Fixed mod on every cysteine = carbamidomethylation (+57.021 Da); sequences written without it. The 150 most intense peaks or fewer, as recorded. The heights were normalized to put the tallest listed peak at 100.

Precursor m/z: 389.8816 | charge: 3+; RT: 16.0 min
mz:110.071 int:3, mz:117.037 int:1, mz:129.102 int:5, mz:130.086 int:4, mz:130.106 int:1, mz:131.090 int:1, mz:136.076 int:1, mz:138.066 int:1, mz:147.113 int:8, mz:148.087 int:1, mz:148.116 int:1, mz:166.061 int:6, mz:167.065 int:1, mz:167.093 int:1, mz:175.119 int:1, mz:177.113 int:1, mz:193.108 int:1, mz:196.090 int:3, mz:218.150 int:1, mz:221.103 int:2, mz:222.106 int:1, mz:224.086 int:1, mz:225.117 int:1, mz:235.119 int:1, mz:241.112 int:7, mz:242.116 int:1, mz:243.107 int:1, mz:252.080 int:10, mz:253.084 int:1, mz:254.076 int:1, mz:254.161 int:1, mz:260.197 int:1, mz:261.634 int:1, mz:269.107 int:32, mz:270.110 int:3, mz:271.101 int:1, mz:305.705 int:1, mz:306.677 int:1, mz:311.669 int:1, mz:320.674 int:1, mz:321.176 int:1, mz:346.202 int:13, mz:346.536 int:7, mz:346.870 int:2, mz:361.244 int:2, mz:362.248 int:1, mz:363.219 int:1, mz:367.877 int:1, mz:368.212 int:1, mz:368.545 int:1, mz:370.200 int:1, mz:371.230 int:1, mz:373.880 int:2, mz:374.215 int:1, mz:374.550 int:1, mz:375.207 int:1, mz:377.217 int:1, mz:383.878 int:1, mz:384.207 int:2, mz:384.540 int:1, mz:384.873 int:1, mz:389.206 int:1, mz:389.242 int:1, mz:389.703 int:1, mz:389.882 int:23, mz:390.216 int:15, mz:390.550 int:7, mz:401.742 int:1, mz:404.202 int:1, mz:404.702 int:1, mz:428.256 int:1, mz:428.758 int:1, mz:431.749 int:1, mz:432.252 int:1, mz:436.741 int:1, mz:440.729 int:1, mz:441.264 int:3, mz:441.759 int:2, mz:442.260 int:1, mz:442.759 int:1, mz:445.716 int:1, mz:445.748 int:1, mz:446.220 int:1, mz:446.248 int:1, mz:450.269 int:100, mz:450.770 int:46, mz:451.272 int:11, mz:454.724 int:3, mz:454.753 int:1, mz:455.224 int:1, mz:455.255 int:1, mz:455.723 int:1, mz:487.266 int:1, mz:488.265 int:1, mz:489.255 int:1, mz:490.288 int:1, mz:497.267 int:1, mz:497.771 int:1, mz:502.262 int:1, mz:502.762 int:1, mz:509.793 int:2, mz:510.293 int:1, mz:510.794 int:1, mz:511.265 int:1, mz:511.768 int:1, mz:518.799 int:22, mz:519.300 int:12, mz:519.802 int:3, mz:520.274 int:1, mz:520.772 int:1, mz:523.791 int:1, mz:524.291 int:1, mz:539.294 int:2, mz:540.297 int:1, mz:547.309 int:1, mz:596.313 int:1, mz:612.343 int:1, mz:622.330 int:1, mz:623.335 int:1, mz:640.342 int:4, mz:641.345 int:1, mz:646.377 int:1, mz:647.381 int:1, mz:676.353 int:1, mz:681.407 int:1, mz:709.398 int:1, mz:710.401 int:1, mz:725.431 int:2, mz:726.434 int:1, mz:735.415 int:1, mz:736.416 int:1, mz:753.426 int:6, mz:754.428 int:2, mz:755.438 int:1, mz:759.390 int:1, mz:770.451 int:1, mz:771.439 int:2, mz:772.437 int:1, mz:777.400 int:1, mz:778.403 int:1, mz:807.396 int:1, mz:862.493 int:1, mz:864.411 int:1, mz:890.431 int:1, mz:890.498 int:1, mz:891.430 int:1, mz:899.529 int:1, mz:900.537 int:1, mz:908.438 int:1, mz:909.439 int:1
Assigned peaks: imm(H) at 110.071, y1-H2O at 129.102, y1-NH3 at 130.086, y1-H2O 13C at 130.106, y1-NH3 13C at 131.090, y1 at 147.113, y1 13C at 148.116, HP internal at 235.119, a2 at 241.112, a2 13C at 242.116, PR internal at 254.161, y2 at 260.197, b4 2+ at 261.634, b2 at 269.107, b2 13C at 270.110, y9 3+ at 346.202, y9 3+ 13C at 346.536, y9 3+ 13C2 at 346.870, y3 at 361.244, y3 13C at 362.248, precursor-H2O 3+ at 383.878, precursor-NH3 3+ at 384.207, precursor-NH3 3+ 13C at 384.540, precursor-NH3 3+ 13C2 at 384.873, precursor 3+ at 389.882, precursor 3+ 13C at 390.216, precursor 3+ 13C2 at 390.550, y7 2+ at 401.742, b7 2+ at 404.202, b7 2+ 13C at 404.702, y8-H2O 2+ at 441.264, y8-NH3 2+ at 441.759, y8-NH3 2+ 13C at 442.260, y8-NH3 2+ 13C2 at 442.759, b8-H2O 2+ at 445.716, b8-H2O 2+ 13C at 446.220, y8 2+ at 450.269, y8 2+ 13C at 450.770, y8 2+ 13C2 at 451.272, b8 2+ at 454.724, b8 2+ 13C at 455.224, b8 2+ 13C2 at 455.723, y4 at 490.288, b9-H2O 2+ at 502.262, b9-H2O 2+ 13C at 502.762, y9-H2O 2+ at 509.793, y9-H2O 2+ 13C at 510.293, y9-H2O 2+ 13C2 at 510.794, b9 2+ at 511.265, b9 2+ 13C at 511.768, y9 2+ at 518.799, y9 2+ 13C at 519.300, y9 2+ 13C2 at 519.802, PRVGE internal at 539.294, PRVGE internal 13C at 540.297, y5 at 547.309, PRVGET internal at 640.342, PRVGET internal 13C at 641.345, y6 at 646.377, y6 13C at 647.381, b7 at 807.396, b8-H2O at 890.431, b8-H2O 13C at 891.430, y8 at 899.529, y8 13C at 900.537, b8 at 908.438, b8 13C at 909.439
Candidate sequences:
#1 MHPRVGETLK [99%]
Molecular formula: C50H86N16O14S
Calculated monoisotopic mass: 1166.6230 Da
Explained intensity: 84%
Cleavages seen: 9 of 9
Residues the ladder does not order: none

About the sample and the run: Recorded for this sample: run type: standard. Ion dissociation was performed by HCD. The sample consists of synthetic peptides.